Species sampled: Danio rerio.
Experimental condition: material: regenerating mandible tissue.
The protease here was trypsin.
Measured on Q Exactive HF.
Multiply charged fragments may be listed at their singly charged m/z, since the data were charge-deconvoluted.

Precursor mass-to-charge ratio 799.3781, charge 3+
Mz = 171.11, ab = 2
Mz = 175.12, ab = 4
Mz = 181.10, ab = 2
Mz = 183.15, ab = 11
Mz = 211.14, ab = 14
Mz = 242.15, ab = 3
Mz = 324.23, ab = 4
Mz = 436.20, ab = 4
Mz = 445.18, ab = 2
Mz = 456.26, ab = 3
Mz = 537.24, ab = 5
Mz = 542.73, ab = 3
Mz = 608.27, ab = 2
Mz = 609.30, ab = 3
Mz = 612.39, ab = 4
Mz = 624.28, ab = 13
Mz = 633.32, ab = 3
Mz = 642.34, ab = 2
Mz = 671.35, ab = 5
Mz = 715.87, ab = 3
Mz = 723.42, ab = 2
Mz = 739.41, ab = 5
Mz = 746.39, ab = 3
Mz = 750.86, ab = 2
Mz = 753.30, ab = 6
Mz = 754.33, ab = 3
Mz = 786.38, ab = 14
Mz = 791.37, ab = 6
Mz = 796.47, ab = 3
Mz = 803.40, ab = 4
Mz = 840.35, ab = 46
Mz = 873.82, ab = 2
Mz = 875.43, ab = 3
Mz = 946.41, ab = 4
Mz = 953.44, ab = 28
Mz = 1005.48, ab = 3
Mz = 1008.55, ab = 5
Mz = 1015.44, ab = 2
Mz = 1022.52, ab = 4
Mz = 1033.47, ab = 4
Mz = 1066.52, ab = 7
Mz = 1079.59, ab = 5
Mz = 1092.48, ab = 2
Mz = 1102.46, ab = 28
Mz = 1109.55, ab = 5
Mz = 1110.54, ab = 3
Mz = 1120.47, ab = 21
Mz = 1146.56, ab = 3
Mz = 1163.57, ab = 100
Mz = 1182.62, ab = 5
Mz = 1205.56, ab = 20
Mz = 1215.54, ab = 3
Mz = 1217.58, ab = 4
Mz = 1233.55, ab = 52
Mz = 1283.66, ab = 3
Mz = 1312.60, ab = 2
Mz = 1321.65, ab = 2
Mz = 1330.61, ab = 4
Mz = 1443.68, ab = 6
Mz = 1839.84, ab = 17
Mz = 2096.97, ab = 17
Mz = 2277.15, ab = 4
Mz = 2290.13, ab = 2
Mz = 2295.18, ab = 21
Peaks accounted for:
171.11  internal-GL
175.12  y(1)
183.15  internal-LP-CO
211.14  internal-LP
324.23  internal-LPL
436.20  y(3)
456.26  b(4)
537.24  y(4)
608.27  b(11)-H2O^2+
624.28  y(5)
671.35  b(6)
786.38  b(7)
840.35  y(7)
946.41  b(8)
953.44  y(8)
1015.44  b(9)-H2O
1066.52  y(9)
1092.48  a(10)
1102.46  b(10)-H2O
1120.47  b(10)
1163.57  y(10)
1205.56  a(11)
1215.54  b(11)-H2O
1233.55  b(11)
1312.60  b(12)-H2O
1330.61  b(12)
1443.68  b(13)
Suggested sequence: RGLESQDC(cam)SSLPLISESTTC(cam)R
How sure: 99%
Competing matches: none close
Molecular formula: C95H162N30O38S2 | Precursor mass error: +0.7 ppm | Protein match: Fibulin-1 (fbln1, O42182) | Organism: Danio rerio | Measured neutral mass: 2395.112 Da